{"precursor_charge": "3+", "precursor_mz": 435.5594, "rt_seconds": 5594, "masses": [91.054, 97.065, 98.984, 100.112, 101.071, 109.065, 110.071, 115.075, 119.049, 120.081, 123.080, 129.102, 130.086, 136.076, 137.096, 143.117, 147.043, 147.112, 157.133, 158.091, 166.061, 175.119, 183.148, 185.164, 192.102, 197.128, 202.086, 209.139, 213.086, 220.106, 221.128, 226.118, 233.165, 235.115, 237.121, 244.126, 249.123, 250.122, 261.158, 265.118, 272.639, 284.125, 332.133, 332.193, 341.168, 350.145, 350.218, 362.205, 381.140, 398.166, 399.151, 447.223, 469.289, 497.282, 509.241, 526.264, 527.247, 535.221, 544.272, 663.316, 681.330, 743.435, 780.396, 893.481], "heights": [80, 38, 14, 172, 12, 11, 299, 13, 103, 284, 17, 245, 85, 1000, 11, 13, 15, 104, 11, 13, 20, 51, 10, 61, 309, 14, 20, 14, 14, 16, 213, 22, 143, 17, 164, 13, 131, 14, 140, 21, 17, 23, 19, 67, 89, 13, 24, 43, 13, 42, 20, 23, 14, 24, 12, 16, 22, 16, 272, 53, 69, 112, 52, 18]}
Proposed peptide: YTFLVHPDANK
P(correct): 99%
Other contenders: nothing close
Calculated monoisotopic mass: 1303.6561 Da
Precursor error: +0.2 ppm
Matched intensity: 71%
Bonds covered: 9 of 10
Observed mass: 1303.656 Da
What each peak is: imm(H) at 110.071; imm(F) at 120.081; y1-H2O at 129.102; y1-NH3 at 130.086; imm(Y) at 136.076; y1 at 147.112; int PD at 213.086; int TF-CO at 221.128; a2 at 237.121; y2-NH3 at 244.126; int TF at 249.123; y2 at 261.158; b2 at 265.118; y5²⁺ at 272.639; int PDA at 284.125; y3 at 332.193; y6²⁺ at 341.168; int HPD at 350.145; int LVH at 350.218; int TFL at 362.205; int PDAN at 398.166; y4 at 447.223; y5-H2O at 526.264; y5-NH3 at 527.247; y5 at 544.272; y6-H2O at 663.316; y6 at 681.330; y7 at 780.396; y8 at 893.481

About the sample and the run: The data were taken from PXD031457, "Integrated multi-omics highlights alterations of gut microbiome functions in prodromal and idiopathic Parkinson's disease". Sample conditions: organism: human gut metagenome; material: feces; clinical group: idiopathic REM sleep behaviour disorder. The proteins were cleaved with trypsin. Acquired on Q Exactive HF.